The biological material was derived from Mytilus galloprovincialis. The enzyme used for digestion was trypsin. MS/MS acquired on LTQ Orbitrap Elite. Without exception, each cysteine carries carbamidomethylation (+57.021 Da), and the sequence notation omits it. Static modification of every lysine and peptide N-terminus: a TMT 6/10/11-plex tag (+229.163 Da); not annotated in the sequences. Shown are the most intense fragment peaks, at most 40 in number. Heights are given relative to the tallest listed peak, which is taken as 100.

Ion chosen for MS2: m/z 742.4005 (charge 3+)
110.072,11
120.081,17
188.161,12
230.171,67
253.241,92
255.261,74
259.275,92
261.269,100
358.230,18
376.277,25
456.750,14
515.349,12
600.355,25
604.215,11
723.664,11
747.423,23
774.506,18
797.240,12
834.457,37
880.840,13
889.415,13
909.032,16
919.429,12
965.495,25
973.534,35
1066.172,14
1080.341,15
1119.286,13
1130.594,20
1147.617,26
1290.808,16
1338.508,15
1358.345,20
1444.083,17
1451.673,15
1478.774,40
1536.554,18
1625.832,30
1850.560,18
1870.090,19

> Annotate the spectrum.
- 376.277: y1 +K
- 774.506: y4 +ELR
- 1147.617: y7 +EED
- 1478.774: y10 +SML
- 1625.832: y11 +F
- 358.230: b1 +Q
- 600.355: b3 +EL
- 747.423: b4 +F
- 834.457: b5 +S
- 965.495: b6 +M
- 515.349: y2-NH3
- 1130.594: y7-NH3
- 120.081: imm F
- 230.171: whole tag

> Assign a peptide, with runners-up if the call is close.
{"QELFSMLEEDELRK": "99%"}

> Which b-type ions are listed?
b1, b3, b4, b5 and b6.